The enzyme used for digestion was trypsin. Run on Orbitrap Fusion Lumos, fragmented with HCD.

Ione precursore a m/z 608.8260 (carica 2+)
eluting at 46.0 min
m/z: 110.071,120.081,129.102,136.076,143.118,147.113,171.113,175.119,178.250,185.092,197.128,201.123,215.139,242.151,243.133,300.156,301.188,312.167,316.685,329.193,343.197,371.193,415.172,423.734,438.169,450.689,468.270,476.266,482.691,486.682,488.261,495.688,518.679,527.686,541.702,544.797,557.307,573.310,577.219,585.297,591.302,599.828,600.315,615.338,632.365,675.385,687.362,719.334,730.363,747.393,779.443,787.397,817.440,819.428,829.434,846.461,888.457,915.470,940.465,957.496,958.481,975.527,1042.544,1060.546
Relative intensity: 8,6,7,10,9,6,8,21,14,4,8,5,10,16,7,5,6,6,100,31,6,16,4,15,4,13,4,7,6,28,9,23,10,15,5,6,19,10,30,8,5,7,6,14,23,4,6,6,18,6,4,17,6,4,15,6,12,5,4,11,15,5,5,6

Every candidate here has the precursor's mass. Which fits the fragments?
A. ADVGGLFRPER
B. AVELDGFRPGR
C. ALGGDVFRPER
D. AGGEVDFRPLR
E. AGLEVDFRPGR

Result: E, AGLEVDFRPGR.

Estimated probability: 0.99
Labelled peaks: imm(F) at 120.081, int(GL-CO) at 143.118, int(GL) at 171.113, y1 at 175.119, int(LE-CO) at 215.139, b3 at 242.151, int(LE) at 243.133, int(GLE) at 300.156, y3-NH3 at 312.167, y5^2+ at 316.685, y3 at 329.193, a4 at 343.197, b4 at 371.193, y7^2+ at 423.734, y4-NH3 at 468.270, y8^2+ at 488.261, y9^2+ at 544.797, y10^2+ at 573.310, b6 at 585.297, parent-H2O^2+ at 599.828, parent-NH3^2+ at 600.315, y5-NH3 at 615.338, y5 at 632.365, y6-NH3 at 730.363, y6 at 747.393, y7-NH3 at 829.434, y7 at 846.461, b8 at 888.457, y8-H2O at 957.496, y8-NH3 at 958.481, b10 at 1042.544